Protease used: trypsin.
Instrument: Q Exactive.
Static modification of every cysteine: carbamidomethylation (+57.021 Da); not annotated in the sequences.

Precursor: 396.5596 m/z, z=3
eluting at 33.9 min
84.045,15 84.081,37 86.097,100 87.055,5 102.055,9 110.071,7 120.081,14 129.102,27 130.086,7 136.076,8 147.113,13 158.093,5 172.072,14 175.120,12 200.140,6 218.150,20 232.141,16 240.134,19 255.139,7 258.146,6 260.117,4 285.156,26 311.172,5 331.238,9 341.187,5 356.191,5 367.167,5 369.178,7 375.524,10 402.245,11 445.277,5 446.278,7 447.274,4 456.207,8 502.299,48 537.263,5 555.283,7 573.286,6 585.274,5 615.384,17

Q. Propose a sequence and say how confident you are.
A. {"EKESVLGNLAK": 0.99}

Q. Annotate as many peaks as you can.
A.
84.045 → immonium E-H2O
84.081 → immonium K-NH3
86.097 → immonium L/I
87.055 → immonium N
102.055 → a1
129.102 → y1-H2O
130.086 → y1-NH3
147.113 → y1
172.072 → internal GN
200.140 → y2-H2O
218.150 → y2
240.134 → b2-H2O
258.146 → b2
285.156 → internal LGN
331.238 → y3
356.191 → internal GNLA
369.178 → b3-H2O
445.277 → y4
456.207 → b4-H2O
502.299 → y5
555.283 → b5-H2O
573.286 → b5
615.384 → y6

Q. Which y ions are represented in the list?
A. y1, y2, y3, y4, y5 and y6.